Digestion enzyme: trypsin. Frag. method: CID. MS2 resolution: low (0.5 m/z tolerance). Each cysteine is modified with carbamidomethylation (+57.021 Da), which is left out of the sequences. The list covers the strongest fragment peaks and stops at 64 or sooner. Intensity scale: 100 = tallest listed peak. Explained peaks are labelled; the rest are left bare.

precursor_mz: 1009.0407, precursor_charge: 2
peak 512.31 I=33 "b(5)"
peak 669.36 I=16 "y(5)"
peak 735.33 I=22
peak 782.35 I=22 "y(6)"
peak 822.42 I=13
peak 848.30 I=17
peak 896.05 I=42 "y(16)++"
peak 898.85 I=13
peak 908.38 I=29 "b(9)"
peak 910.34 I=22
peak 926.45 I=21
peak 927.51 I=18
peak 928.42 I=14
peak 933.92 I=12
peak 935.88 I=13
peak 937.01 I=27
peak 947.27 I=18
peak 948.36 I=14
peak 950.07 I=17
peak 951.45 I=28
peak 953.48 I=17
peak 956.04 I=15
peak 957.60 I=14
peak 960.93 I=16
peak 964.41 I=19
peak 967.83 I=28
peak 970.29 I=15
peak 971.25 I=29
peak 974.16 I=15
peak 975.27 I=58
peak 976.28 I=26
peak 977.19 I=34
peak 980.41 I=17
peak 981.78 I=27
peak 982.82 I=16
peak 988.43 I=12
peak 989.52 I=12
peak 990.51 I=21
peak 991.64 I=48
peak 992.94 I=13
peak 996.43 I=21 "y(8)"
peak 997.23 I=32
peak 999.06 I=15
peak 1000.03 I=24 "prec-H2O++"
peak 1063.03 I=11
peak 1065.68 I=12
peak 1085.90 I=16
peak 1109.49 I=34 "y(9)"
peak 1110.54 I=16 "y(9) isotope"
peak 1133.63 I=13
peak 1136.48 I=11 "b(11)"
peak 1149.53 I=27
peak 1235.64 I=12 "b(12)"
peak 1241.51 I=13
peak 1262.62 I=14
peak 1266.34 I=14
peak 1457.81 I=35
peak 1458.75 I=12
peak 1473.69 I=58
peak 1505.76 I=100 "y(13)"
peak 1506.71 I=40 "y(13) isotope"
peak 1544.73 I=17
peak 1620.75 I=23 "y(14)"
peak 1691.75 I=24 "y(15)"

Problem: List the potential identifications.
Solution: LIVADPDAILDVLTYEEK, 99%

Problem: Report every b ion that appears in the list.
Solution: b5, b9, b11 and b12.

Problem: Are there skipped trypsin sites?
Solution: There are none.

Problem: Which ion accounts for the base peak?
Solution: m/z: 1505.76 | Ion: y(13) | Description: the last 13 residues (PDAILDVLTYEEK), charge 1+